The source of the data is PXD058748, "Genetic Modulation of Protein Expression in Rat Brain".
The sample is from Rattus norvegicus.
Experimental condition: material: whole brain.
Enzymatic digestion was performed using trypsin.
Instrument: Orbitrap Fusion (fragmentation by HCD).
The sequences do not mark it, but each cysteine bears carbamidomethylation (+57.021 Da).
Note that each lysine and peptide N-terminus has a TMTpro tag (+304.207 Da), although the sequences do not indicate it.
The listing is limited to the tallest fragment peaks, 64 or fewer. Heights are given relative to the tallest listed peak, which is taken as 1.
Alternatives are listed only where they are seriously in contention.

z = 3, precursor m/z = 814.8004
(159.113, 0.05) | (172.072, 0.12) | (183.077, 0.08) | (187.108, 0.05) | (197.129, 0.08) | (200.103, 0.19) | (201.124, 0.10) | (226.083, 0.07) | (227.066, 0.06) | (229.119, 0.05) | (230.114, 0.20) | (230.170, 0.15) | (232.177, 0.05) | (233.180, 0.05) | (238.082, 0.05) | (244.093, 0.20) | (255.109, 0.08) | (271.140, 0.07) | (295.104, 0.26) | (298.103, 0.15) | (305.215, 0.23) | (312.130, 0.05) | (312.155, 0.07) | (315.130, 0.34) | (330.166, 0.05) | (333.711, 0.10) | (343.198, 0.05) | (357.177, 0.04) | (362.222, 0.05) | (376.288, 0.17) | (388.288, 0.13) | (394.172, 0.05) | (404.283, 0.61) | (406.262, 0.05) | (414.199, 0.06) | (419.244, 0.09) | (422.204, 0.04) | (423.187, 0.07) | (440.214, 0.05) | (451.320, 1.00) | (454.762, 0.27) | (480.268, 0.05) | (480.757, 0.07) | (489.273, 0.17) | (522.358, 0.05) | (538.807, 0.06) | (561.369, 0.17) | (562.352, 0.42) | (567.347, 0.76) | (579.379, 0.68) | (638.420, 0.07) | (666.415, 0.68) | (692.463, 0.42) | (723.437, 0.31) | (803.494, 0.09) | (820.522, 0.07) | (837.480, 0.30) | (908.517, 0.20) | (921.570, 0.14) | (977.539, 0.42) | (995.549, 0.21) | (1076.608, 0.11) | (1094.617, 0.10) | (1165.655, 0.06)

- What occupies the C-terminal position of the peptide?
  Lysine [K].

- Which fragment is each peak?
  - y1 +K, 451.320
- y2 +Q, 579.379
- y3 +L, 692.463
- y4 +Q, 820.522
- y5 +T, 921.570
- b1 +V, 404.283
- b2 +Y, 567.347
- b3 +V, 666.415
- b4 +G, 723.437
- b5 +N, 837.480
- b6 +A, 908.517
- b7 +S, 995.549
- b8 +V, 1094.617
- b9 +A, 1165.655
- y2-H2O, 561.369
- y2-NH3, 562.352
- y4-NH3, 803.494
- b7-H2O, 977.539
- b8-H2O, 1076.608
- a1, 376.288
- a3, 638.420
- int SV-CO, 159.113
- int GN, 172.072
- int SV, 187.108
- int AQ, 200.103
- int DI-CO, 201.124
- int DI, 229.119
- int TQ, 230.114
- int QD, 244.093
- int VGN, 271.140
- int DIT-H2O, 312.155
- int AQD, 315.130
- int DIT, 330.166
- int ITQ, 343.198
- int QDI, 357.177
- int VAQD, 414.199
- tag ion, 305.215

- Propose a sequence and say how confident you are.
  VYVGNASVAQDITQLQK (prob. 99%)

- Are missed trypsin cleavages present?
  No missed cleavages.

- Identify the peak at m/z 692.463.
  Assignment for m/z 692.463: y3, i.e. the last 3 residues (LQK), charge 1+.

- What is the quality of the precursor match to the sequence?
  We calculate m/z 814.7998, so the error is +0.8 ppm.

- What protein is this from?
  Dual specificity protein phosphatase (Dusp3, A0ABK0LDS2), residues 63 to 79.